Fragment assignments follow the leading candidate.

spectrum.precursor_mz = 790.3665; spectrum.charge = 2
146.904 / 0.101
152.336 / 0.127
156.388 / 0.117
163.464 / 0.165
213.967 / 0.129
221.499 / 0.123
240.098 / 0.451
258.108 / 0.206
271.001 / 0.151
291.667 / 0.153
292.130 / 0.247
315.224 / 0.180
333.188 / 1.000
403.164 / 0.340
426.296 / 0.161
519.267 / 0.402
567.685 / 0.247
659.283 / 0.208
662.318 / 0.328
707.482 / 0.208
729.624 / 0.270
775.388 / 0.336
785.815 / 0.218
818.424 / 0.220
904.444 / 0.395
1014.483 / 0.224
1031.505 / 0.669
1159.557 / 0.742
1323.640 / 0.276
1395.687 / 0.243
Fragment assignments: 1159.557 [y11] | 1031.505 [y9] | 240.098 [internal EGA-H2O] | 403.164 [b4-H2O] | 292.130 [b3] | 1014.483 [y9-NH3] | 258.108 [internal EGA]
Peptide: GFSEGAASTFDYSLK 60%

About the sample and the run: Organism: Mus musculus. The sample: material: RNA pull-down eluate from differentiated neuronal cell lysate; extract: desthiobiotinylated RNA affinity purification. Digestion enzyme: trypsin. Mass spectrometer used: Q Exactive HF. Fragment m/z values are singly charged equivalents where a charge could be assigned, and as recorded otherwise.